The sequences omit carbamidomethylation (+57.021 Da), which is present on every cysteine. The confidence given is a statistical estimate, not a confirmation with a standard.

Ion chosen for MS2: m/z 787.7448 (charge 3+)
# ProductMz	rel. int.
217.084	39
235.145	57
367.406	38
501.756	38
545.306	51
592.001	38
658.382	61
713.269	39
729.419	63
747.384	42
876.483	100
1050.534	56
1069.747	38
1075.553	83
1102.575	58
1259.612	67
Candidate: VYALDRLDEPSPEFAIIQER (90%)
Mods: none | Chemical formula: C106H165N27O34 | Calculated monoisotopic mass: 2360.2012 Da | Precursor error: +4.8 ppm | Share of listed intensity explained: 62% | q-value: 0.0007 | Protein match: Short chain dehydrogenase (ASPBRDRAFT_55797, A0A1L9UHH4) | Location: 64-83 | Species: Aspergillus brasiliensis | Neutral mass: 2360.213 Da
Marked peaks:
876.483 → y7
1075.553 → b9
1259.612 → b11
729.419 → y6
658.382 → y5
1102.575 → y9
235.145 → a2
545.306 → y4

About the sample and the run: The sample is from Aspergillus brasiliensis CBS 101740. The sample: strain: CBS 101740; material: conidia; treatment: untreated control; dose: 0 J/cm2. Proteolytic enzyme: trypsin. Source instrument: Q Exactive HF.